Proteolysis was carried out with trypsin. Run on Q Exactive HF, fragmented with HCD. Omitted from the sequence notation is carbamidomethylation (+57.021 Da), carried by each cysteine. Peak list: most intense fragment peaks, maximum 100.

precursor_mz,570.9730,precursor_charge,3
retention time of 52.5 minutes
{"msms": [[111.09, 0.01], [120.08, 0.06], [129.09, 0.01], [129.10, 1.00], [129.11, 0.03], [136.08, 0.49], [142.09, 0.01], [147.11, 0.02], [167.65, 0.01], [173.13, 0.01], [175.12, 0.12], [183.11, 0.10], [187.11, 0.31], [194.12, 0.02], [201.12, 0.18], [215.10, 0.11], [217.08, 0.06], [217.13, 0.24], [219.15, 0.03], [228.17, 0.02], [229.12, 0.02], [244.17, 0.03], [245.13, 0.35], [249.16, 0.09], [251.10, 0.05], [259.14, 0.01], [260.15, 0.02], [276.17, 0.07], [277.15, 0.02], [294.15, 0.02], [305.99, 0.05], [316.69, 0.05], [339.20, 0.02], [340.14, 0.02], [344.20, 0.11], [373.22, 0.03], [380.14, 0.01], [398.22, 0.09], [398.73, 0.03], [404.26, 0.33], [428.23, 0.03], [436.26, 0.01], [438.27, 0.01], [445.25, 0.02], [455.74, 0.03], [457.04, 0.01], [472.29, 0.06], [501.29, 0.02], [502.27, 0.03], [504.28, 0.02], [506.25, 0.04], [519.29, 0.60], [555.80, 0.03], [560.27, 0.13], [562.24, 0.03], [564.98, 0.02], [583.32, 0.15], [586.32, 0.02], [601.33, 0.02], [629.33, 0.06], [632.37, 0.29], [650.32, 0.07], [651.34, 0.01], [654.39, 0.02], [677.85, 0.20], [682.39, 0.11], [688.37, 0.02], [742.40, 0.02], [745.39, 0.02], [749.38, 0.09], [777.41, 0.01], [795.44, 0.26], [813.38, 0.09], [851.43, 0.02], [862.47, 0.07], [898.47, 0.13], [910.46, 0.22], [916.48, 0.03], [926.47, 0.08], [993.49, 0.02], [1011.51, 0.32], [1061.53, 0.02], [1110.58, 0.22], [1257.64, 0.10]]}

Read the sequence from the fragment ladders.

The precursor's neutral mass is 1709.897 Da, given m/z 570.9730 and charge 3+.

y ions read from the C-terminal end; the starting point is water plus a proton (19.018):
y1 175.12: +156.10 = R
y2 276.17: +101.05 = T
y3 404.26: +128.09 = K
y4 519.29: +115.03 = D
y5 632.37: +113.08 = L/I
y6 795.44: +163.07 = Y
y7 910.46: +115.02 = D
y8 1011.51: +101.05 = T
y9 1110.58: +99.07 = V
y10 1257.64: +147.06 = F
MH+ exceeds the last y ion by 453.26, corresponding to a gap that this step does not resolve

Start at 1.007 (a proton) and follow the b series from the N-terminus:
b2 229.12: +228.11 = possibly D + L/I, or E + V, or M + P (order not shown)
b? 601.33: +372.21 = a gap that this step does not resolve
b? 916.48: +315.15 = a gap that this step does not resolve

Across the two ladders, b 229.12 to the complement of y 1257.64: 225.15 = possibly K + P (order not shown)

Together the steps give <228.11><225.15>FVTDYLDKTR, with each open stretch written as its mass. Each L may be isoleucine.

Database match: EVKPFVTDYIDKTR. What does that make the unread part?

- EV: calculated 228.111, observed 228.11
- KP: calculated 225.148, observed 225.15
Peptide mass: 1709.899 Da (calculated).

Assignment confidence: 99%
Peak assignments:
  519.29 y4
  136.08 imm Y
  245.13 internal PF
  404.26 y3
  1011.51 y8
  632.37 y5
  795.44 y6
  217.13 internal PF-CO
  910.46 y7
  1110.58 y9
  677.85 y11++
  201.12 a2
  583.32 b5-H2O
  560.27 internal PFVTD
  898.47 b8-H2O
  175.12 y1
  682.39 b6-H2O
  344.20 internal PFV
  1257.64 y10
  249.16 internal YI-CO
  398.22 y6++
  276.17 y2
  120.08 imm F
  472.29 internal VKPF
  629.33 y10++
  217.08 internal TD
  316.69 y5++
  506.25 y8++
  916.48 b8
  455.74 y7++
  502.27 y4-NH3
  373.22 internal KPF
  129.11 imm R
  555.80 y9++
  260.15 y4++
  277.15 internal YI
  229.12 b2
  1061.53 b9-H2O
  445.25 internal PFVT
  339.20 b3-H2O
  993.49 y8-H2O
  601.33 b5
  194.12 y3-NH3++
  228.17 internal VK
  564.98 parent-H2O+++
  501.29 y4-H2O
  436.26 b4-H2O
  380.14 internal TDY
  259.14 y2-NH3